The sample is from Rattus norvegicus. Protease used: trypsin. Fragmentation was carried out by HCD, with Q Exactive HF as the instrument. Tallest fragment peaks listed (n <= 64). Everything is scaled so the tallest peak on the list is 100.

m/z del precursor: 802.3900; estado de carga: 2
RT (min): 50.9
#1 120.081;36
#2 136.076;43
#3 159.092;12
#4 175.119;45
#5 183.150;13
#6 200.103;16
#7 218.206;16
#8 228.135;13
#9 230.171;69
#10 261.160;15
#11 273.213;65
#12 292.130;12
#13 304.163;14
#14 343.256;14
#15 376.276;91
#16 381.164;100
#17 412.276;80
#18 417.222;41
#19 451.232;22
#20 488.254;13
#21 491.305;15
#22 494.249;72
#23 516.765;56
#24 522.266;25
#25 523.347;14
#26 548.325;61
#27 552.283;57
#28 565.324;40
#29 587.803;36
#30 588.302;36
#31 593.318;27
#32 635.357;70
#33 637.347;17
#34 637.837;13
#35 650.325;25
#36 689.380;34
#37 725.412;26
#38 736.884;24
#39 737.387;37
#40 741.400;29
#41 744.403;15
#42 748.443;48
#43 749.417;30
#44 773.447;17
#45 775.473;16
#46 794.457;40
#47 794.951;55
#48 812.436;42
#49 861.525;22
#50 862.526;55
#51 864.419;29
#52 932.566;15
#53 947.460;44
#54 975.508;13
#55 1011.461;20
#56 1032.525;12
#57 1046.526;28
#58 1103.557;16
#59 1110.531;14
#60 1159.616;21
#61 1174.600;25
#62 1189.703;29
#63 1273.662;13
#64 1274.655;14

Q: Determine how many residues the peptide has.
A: A total of 11 residues.

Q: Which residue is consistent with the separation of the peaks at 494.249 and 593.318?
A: It works out to 99.069, which fits valine (V) (residue mass 99.068).

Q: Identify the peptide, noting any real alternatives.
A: [+229.1629]-C[+47.9847]LVM[+15.9949]DVQAFER [probable, 90%]

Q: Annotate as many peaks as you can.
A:
| m/z | ion |
|---|---|
| 175.119 | y1 |
| 304.163 | y2 |
| 451.232 | y3 |
| 522.266 | y4 |
| 650.325 | y5 |
| 864.419 | y7 |
| 1011.461 | y8 |
| 1110.531 | y9 |
| 381.164 | b1 |
| 494.249 | b2 |
| 593.318 | b3 |
| 947.460 | y8-CH4SO |
| 1046.526 | y9-CH4SO |
| 1159.616 | y10-CH4SO |
| 565.324 | a3 |
| 120.081 | imm F |
| 230.171 | whole tag |